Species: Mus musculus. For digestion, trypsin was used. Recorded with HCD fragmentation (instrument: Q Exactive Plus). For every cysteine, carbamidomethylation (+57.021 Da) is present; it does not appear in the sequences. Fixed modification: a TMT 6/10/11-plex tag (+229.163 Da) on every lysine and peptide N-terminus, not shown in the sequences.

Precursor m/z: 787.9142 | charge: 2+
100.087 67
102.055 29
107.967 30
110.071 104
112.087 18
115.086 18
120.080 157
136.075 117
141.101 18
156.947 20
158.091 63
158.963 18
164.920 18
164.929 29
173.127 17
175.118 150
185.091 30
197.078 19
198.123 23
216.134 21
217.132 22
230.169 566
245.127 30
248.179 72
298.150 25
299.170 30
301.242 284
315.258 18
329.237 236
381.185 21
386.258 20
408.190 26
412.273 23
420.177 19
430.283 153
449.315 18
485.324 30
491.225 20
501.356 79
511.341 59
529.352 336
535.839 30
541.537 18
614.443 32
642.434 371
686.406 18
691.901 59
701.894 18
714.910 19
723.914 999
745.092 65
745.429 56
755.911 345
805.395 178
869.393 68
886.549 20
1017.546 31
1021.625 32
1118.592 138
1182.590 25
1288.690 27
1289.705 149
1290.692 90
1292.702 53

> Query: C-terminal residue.
R, arginine.

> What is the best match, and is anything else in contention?
VTVIPFYM[+15.9949]GM[+15.9949]R, 99%

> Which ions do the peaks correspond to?
230.169 cleaved tag; 642.434 b4; 755.911 precursor-CH4SO 2+; 529.352 b3; 301.242 a1; 329.237 b1; 120.080 immonium F; 430.283 b2; 175.118 y1; 136.075 immonium Y; 501.356 a3; 869.393 y7-CH4SO; 158.091 y1-NH3; 511.341 b3-H2O; 614.443 a4; 408.190 internal PFY; 1182.590 y10-CH4SO; 412.273 b2-H2O; 886.549 b6; 112.087 immonium R-NH3

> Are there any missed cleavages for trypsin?
No missed cleavages.